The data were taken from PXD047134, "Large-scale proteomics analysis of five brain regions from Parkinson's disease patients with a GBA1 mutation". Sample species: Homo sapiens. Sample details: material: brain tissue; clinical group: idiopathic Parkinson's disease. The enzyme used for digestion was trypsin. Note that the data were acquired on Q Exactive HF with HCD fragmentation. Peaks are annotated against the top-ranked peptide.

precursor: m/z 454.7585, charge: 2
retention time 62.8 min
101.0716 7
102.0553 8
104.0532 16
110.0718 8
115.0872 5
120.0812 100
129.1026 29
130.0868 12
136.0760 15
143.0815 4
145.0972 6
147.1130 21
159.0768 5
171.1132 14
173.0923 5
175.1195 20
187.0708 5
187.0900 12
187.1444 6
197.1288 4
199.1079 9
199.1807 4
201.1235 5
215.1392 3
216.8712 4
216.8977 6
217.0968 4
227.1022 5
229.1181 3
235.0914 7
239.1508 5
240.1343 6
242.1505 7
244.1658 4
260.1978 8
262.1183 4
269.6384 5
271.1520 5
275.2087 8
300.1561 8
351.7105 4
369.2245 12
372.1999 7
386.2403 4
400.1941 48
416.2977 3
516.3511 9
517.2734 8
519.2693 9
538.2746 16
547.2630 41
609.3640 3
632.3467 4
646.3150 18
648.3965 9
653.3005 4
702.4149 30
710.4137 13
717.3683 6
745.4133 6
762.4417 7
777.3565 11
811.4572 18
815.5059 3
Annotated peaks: 147.1130 [y1 +K] | 260.1978 [y2 +L] | 609.3640 [y5 +TTF] | 710.4137 [y6 +T] | 811.4572 [y7 +T] | 199.1079 [b2 +PT] | 300.1561 [b3 +T] | 129.1026 [y1-H2O] | 130.0868 [y1-NH3] | 171.1132 [a2] | 120.0812 [Imm-F]
Peptide: PTTTTFLK (98%)
Mods: none; Chemical formula: C42H69N9O13; Precursor error: +1.1 ppm; Matched intensity: 33%; Bond coverage: 5 of 7; Source protein: Protein NDRG4 (NDRG4, Q9ULP0); Organism: Homo sapiens; Termini: one end was not made by the enzyme; Order not fixed by the main ion series: T4-F6